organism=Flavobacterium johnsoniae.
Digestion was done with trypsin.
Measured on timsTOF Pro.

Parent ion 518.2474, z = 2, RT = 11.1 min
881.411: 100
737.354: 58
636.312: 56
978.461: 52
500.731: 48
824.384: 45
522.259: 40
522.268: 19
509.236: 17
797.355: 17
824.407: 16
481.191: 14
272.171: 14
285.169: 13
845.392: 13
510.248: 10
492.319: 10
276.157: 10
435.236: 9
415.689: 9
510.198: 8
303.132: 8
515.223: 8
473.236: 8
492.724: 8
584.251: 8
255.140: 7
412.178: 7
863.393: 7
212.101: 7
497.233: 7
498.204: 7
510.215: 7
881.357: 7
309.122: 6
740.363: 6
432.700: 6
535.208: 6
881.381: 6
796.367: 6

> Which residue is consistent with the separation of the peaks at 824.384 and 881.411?
The interval measures 57.027 and matches glycine (G), residue mass 57.021.

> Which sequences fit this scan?
GPGSTNSYPR, confident, 99%

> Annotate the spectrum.
272.171 [y(2)], 435.236 [y(3)], 522.268 [y(4)], 636.312 [y(5)], 737.354 [y(6)], 824.384 [y(7)], 881.411 [y(8)], 978.461 [y(9)], 212.101 [b(3)], 863.393 [y(8)-H2O], 432.700 [y(8)-NH3 2+], 509.236 [prec-H2O 2+]

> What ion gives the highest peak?
The ion y(8) accounts for m/z 881.411: the last 8 residues (GSTNSYPR), charge 1+.